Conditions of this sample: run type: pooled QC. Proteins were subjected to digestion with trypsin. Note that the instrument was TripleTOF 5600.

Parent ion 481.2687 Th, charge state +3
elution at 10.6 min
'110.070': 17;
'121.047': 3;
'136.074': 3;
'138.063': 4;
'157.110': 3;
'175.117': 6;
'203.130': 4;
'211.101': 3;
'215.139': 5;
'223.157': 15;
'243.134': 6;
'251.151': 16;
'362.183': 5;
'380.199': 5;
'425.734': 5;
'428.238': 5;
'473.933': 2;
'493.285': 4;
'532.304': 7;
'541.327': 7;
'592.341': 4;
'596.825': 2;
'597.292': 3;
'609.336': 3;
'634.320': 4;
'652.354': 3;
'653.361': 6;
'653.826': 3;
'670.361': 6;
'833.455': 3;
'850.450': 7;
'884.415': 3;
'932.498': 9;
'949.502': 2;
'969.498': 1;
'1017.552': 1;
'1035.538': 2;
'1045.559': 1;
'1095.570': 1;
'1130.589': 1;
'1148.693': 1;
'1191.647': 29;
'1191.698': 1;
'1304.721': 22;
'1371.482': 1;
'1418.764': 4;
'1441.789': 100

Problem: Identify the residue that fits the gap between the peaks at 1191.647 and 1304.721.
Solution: The step is 113.074; leucine or isoleucine (L/I) has residue mass 113.084 and matches it.

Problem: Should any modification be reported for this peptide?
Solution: No, none to report.

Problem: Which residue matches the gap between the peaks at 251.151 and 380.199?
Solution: The distance between the peaks is 129.048, which fits the residue mass of glutamate (E), 129.043.

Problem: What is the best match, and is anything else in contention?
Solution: HLEIVYEINRR, probability 99%

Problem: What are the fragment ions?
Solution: imm H = 110.070, imm Y = 136.074, y1-H2O = 157.110, y1 = 175.117, int LE-CO = 215.139, a2 = 223.157, int LE = 243.134, b2 = 251.151, b3-H2O = 362.183, b3 = 380.199, y6^2 = 425.734, y3-NH3 = 428.238, b4 = 493.285, y4-NH3 = 541.327, b5 = 592.341, y5-NH3 = 670.361, y6 = 850.450, y7-NH3 = 932.498, y8-NH3 = 1045.559, y9 = 1191.647, y10 = 1304.721, p = 1441.789

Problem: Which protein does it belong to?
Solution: Alpha-1,4 glucan phosphorylase (A0A8C4DX29), residues 400 to 410; the same sequence is also encoded elsewhere (other genes: 9).

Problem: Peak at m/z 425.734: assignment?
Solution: The ion y6^2 accounts for m/z 425.734: the last 6 residues (YEINRR), charge 2+.

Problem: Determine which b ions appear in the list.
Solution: b2, b3, b4 and b5.